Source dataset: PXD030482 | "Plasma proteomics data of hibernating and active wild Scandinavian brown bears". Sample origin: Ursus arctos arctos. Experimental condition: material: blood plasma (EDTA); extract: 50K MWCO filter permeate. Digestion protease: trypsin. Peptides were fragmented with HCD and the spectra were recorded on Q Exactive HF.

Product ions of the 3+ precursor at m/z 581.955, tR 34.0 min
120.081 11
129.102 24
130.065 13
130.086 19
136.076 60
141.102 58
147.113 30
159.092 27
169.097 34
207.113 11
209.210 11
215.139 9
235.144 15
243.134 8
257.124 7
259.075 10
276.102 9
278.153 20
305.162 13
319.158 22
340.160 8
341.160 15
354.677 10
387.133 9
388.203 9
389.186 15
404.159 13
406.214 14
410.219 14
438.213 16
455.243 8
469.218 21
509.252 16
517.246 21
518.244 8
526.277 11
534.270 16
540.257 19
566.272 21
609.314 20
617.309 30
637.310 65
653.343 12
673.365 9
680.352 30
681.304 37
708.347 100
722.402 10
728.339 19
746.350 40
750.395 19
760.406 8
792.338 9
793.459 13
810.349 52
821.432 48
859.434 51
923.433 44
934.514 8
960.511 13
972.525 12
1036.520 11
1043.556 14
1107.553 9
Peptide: APPGWQALLEM[Oxidation]QQMK - 99%
Modified residues: oxidation on M11
Theoretical neutral mass: 1742.8484 Da
Backbone bonds with an ion: 11 of 14
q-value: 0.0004
Precursor neutral mass: 1742.843 Da
Marked peaks: 147.113 is y1, 278.153 is y2, 406.214 is y3, 534.270 is y4, 681.304 is y5, 341.160 is y5++, 810.349 is y6, 923.433 is y7, 1036.520 is y8, 1107.553 is y9, 169.097 is b2, 509.252 is b5, 637.310 is b6, 708.347 is b7, 821.432 is b8, 934.514 is b9, 129.102 is y1-H2O, 130.086 is y1-NH3, 388.203 is y3-H2O, 389.186 is y3-NH3, 517.246 is y4-NH3, 617.309 is y5-CH4SO, 746.350 is y6-CH4SO, 792.338 is y6-H2O, 859.434 is y7-CH4SO, 972.525 is y8-CH4SO, 1043.556 is y9-CH4SO, 305.162 is b4-H2O, 141.102 is a2, 609.314 is a6, 680.352 is a7, 215.139 is int. LE-CO, 243.134 is int. LE, 257.124 is int. QQ, 276.102 is int. M[Oxidation]Q, 404.159 is int. M[Oxidation]QQ, 438.213 is int. PPGW, 469.218 is int. PGWQ, 540.257 is int. PGWQA, 566.272 is int. PPGWQ, 653.343 is int. PGWQAL, 159.092 is imm. W